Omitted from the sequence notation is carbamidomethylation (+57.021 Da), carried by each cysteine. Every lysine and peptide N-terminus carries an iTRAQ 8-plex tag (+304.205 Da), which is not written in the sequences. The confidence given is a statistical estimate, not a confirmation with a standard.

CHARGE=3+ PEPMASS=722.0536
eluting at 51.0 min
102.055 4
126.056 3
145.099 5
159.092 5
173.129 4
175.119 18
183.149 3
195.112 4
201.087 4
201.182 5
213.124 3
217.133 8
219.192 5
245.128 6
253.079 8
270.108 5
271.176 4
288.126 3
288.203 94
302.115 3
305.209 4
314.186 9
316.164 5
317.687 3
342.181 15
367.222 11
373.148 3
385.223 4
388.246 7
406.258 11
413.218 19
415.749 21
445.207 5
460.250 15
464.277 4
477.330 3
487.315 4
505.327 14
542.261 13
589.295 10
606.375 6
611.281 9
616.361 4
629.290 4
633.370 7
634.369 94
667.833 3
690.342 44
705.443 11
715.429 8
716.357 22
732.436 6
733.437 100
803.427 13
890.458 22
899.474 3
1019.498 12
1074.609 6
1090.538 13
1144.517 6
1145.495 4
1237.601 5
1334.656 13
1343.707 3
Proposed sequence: TVEVPPFAESITEGDIR
How sure: secure, 99%
Elemental formula: C89[13C]7H154N23[15N]O32 | Calculated monoisotopic mass: 2163.1366 Da | Intensity explained: 81% | Backbone bonds with an ion: 15 of 16 | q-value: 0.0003 | Species: Penaeus vannamei | Neutral mass: 2163.139 Da
Identified fragments:
102.055 4 imm. E
126.056 3 ?
145.099 5 ?
159.092 5 ?
173.129 4 ?
175.119 18 y1
183.149 3 ?
195.112 4 int PP
201.087 4 int AE
201.182 5 ?
213.124 3 ?
217.133 8 int PF-CO
219.192 5 ?
245.128 6 int PF
253.079 8 ?
270.108 5 ?
271.176 4 y2-NH3
288.126 3 ?
288.203 94 y2
302.115 3 ?
305.209 4 ?
314.186 9 ?
316.164 5 int PFA
317.687 3 ?
342.181 15 int PPF
367.222 11 ?
373.148 3 ?
385.223 4 y3-H2O
388.246 7 ?
406.258 11 b1
413.218 19 int PPFA
415.749 21 ?
445.207 5 int PFAE
460.250 15 y4
464.277 4 ?
477.330 3 a2
487.315 4 b2-H2O
505.327 14 b2
542.261 13 int PPFAE
589.295 10 y5
606.375 6 a3
611.281 9 ?
616.361 4 b3-H2O
629.290 4 int PPFAES
633.370 7 ?
634.369 94 b3
667.833 3 y12++
690.342 44 y6
705.443 11 a4
715.429 8 b4-H2O
716.357 22 y13++
732.436 6 ?
733.437 100 b4
803.427 13 y7
890.458 22 y8
899.474 3 ?
1019.498 12 y9
1074.609 6 b7
1090.538 13 y10
1144.517 6 ?
1145.495 4 ?
1237.601 5 y11
1334.656 13 y12
1343.707 3 b10-H2O

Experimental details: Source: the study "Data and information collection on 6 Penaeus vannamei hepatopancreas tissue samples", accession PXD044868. Origin (species): Penaeus vannamei. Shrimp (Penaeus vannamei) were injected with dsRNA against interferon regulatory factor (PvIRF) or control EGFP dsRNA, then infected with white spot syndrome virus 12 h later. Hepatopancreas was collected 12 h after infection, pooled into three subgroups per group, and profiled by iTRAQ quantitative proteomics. Recorded for this sample: material: hepatopancreas; treatment: white spot syndrome virus infection; time: 12 h post infection. Proteins were cut into peptides with trypsin. Acquired on Q Exactive HF.